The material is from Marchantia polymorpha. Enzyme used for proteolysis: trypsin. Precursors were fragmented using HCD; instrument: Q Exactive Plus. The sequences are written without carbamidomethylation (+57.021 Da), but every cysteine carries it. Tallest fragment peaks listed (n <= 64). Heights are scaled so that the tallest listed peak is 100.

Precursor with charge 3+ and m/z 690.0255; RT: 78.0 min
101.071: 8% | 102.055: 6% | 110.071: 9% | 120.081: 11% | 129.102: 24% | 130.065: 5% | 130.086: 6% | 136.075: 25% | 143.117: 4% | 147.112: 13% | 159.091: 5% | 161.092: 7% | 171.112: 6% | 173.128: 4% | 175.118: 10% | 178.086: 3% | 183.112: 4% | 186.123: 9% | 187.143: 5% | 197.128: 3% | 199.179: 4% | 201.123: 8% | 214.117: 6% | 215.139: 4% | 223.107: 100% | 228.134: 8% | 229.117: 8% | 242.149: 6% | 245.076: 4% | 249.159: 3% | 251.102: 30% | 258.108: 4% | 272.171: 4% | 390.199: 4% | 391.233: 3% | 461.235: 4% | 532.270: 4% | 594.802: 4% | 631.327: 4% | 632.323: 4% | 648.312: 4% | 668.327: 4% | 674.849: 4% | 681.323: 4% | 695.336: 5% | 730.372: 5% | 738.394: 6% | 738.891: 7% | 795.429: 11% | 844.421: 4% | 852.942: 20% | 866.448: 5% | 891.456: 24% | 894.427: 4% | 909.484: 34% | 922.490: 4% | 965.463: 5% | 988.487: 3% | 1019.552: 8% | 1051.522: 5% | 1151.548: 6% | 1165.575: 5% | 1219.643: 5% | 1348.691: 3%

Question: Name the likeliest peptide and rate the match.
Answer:
1. SYLDLQESIKPVYAANEK, probability 99%

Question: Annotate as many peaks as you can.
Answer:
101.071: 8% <imm Q> | 102.055: 6% <imm E> | 110.071: 9% <?> | 120.081: 11% <?> | 129.102: 24% <y1-H2O> | 130.065: 5% <?> | 130.086: 6% <y1-NH3> | 136.075: 25% <imm Y> | 143.117: 4% <?> | 147.112: 13% <y1> | 159.091: 5% <?> | 161.092: 7% <?> | 171.112: 6% <?> | 173.128: 4% <internal SI-CO> | 175.118: 10% <?> | 178.086: 3% <?> | 183.112: 4% <internal SI-H2O> | 186.123: 9% <?> | 187.143: 5% <?> | 197.128: 3% <internal PV> | 199.179: 4% <?> | 201.123: 8% <internal SI> | 214.117: 6% <?> | 215.139: 4% <?> | 223.107: 100% <a2> | 228.134: 8% <?> | 229.117: 8% <internal LD> | 242.149: 6% <internal LQ> | 245.076: 4% <?> | 249.159: 3% <?> | 251.102: 30% <b2> | 258.108: 4% <internal QE> | 272.171: 4% <?> | 390.199: 4% <y3> | 391.233: 3% <?> | 461.235: 4% <y4> | 532.270: 4% <y5> | 594.802: 4% <?> | 631.327: 4% <?> | 632.323: 4% <?> | 648.312: 4% <?> | 668.327: 4% <?> | 674.849: 4% <?> | 681.323: 4% <?> | 695.336: 5% <y6> | 730.372: 5% <y13-NH3(2+)> | 738.394: 6% <?> | 738.891: 7% <y13(2+)> | 795.429: 11% <y14(2+)> | 844.421: 4% <y15-NH3(2+)> | 852.942: 20% <y15(2+)> | 866.448: 5% <?> | 891.456: 24% <y8> | 894.427: 4% <?> | 909.484: 34% <y16(2+)> | 922.490: 4% <?> | 965.463: 5% <?> | 988.487: 3% <?> | 1019.552: 8% <y9> | 1051.522: 5% <?> | 1151.548: 6% <?> | 1165.575: 5% <?> | 1219.643: 5% <?> | 1348.691: 3% <?>

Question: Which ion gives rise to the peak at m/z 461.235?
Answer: m/z 461.235: y4, the last 4 residues (ANEK), charge 1+.